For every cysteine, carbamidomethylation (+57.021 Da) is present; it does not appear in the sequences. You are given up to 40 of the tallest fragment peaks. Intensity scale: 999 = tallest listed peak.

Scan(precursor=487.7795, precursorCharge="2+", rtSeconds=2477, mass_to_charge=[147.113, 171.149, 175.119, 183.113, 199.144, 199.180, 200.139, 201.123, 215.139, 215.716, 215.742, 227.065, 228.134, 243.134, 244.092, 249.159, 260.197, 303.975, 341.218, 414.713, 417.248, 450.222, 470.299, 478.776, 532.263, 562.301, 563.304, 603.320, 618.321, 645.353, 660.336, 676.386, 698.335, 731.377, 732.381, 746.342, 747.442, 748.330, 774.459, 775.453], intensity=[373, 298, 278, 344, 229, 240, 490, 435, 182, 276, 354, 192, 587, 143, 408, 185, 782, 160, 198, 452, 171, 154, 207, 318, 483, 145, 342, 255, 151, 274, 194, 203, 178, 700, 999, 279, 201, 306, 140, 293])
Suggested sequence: QVALLTSDK (prob. 99%)
PTMs: none
Formula: C42H75N11O15
Precursor error: +0.0 ppm
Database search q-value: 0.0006
Protein's organism: Bos taurus
Fragment ions: 147.113 is y1, 200.139 is a2, 228.134 is b2, 450.222 is y4, 478.776 is precursor-18^2+, 563.304 is y5, 676.386 is y6

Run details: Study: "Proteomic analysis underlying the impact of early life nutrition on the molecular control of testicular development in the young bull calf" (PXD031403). The sample material stems from Bos taurus. Holstein bull calves were fed a high or moderate plane of nutrition for the first 12 weeks of life. Testes parenchyma proteomes were compared to see how early life nutrition affects testicular development. The sample: material: testes parenchyma. The digestion used trypsin. Acquired on Q Exactive with HCD.